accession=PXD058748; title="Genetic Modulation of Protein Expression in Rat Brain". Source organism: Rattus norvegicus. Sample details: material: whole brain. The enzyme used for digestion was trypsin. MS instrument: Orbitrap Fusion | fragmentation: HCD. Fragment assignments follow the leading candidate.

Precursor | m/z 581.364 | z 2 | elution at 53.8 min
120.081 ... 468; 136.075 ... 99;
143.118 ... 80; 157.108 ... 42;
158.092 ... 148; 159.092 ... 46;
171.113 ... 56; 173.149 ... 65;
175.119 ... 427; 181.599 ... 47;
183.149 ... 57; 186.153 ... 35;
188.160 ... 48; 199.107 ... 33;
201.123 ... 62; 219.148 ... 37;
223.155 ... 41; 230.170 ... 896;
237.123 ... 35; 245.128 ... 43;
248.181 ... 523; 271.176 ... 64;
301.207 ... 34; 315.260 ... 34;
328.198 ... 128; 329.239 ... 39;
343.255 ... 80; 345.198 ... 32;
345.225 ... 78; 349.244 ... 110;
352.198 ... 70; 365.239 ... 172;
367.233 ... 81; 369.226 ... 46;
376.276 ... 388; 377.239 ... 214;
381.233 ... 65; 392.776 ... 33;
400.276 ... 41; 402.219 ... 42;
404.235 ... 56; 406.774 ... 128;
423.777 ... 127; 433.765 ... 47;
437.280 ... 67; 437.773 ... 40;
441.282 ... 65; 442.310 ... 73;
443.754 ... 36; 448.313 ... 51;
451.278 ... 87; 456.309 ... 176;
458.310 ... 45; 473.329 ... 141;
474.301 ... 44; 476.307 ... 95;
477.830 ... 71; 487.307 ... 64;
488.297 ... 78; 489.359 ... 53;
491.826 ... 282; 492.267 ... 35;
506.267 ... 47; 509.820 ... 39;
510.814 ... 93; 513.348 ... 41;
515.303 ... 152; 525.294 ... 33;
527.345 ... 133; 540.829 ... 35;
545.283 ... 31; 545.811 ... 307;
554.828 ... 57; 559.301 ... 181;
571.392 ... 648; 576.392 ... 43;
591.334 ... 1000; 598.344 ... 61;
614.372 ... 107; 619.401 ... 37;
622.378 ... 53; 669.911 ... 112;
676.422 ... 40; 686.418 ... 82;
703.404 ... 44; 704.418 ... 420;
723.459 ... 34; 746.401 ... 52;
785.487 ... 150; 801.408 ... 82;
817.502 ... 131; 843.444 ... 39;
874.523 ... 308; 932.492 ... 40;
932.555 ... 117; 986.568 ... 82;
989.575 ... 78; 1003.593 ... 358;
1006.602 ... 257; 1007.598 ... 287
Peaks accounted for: 175.119 -> y_1 +R, 345.225 -> y_3 +GL, 458.310 -> y_4 +L, 571.392 -> y_5 +I, 686.418 -> y_6 +D, 785.487 -> y_7 +V, 377.239 -> b_1 +[+229.1629]-F, 476.307 -> b_2 +V, 591.334 -> b_3 +D, 704.418 -> b_4 +I, 817.502 -> b_5 +L, 874.523 -> b_6 +G, 157.108 -> y_1-H2O, 158.092 -> y_1-NH3, 271.176 -> y_2-NH3, 328.198 -> y_3-NH3, 441.282 -> y_4-NH3, 349.244 -> a_1, 448.313 -> a_2, 676.422 -> a_4, 120.081 -> Imm-F, 230.170 -> whole tag
Candidate: [+229.1629]-FVDILGLR
Confidence: 99%
Alternative assignments: nothing close
Backbone bonds with an ion: 7 of 7; From protein: Beta-catenin-like protein 1 (Ctnnbl1, Q4V8K2); Location: 373-380; Stretches of unproven order: none